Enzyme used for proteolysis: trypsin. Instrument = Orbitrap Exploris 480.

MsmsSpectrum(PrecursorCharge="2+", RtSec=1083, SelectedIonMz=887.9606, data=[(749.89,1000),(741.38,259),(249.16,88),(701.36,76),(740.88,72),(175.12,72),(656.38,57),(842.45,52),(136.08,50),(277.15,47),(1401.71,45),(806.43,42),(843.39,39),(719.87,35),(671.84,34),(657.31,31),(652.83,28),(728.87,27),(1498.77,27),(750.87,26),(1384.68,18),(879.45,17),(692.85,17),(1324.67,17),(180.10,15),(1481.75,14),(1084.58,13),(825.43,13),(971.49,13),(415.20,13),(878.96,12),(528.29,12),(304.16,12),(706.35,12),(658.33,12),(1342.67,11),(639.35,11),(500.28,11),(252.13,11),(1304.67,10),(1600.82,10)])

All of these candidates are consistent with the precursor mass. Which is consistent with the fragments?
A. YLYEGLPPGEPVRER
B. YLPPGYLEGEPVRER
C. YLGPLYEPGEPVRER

Pick B, YLPPGYLEGEPVRER. Number of matched b and y ions: 9 for A, 15 for B and 9 for C.

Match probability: 99%
Labelled peaks:
749.89,y13++
741.38,y13-NH3++
249.16,a2+
701.36,y12++
740.88,y13-H2O++
175.12,y1+
656.38,y5+
842.45,y7+
136.08,imm(Y)
277.15,b2+
1401.71,y12+
806.43,y14++
652.83,y11++
1498.77,y13+
1384.68,y12-NH3+
879.45,precursor-NH3++
692.85,y12-NH3++
1481.75,y13-NH3+
1084.58,y9+
825.43,y7-NH3+
971.49,y8+
415.20,int(PPGY)
878.96,precursor-H2O++
528.29,b5+
304.16,y2+
639.35,y5-NH3+
1304.67,y11+